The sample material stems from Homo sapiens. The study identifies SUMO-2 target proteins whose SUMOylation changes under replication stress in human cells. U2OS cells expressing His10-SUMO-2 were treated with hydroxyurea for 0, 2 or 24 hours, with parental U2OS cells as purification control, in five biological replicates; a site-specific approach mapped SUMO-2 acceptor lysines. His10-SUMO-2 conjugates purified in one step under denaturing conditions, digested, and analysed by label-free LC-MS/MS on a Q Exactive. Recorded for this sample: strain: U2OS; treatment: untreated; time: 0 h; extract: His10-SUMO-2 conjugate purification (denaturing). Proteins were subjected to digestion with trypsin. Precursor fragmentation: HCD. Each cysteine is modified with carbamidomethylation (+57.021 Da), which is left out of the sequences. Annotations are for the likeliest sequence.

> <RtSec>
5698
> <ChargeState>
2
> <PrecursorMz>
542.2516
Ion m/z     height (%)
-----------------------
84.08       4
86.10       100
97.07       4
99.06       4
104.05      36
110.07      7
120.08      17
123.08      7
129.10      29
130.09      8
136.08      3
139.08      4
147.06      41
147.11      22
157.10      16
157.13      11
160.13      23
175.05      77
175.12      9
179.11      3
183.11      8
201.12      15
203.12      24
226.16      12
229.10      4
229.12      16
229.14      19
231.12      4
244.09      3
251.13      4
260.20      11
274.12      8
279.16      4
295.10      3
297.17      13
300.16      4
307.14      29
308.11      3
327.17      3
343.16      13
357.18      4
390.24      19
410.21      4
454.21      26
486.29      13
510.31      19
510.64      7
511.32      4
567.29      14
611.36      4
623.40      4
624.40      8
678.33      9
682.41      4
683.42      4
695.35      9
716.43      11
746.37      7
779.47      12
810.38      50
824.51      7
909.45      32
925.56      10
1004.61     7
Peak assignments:
mz,ion
84.08,imm(K-NH3)
86.10,imm(L/I)
104.05,imm(M)
120.08,imm(F)
129.10,y1-H2O
130.09,y1-NH3
147.06,a1
147.11,y1
175.05,b1
244.09,int. DQ
274.12,b2
307.14,y2
308.11,int. FC
343.16,int. VDQ
357.18,int. DQL
454.21,y3
567.29,y4
678.33,y5-NH3
695.35,y5
810.38,y6
909.45,y7
Proposed peptide: [Carbamyl]-MVDQLFCK - 0.99
Precursor mass error: -0.2 ppm
Bond coverage: 7 of 7
Protein match: General transcription factor II-I (GTF2I, P78347)
Residues: 469-476
Taxon: Homo sapiens
Order not shown by the fragments: none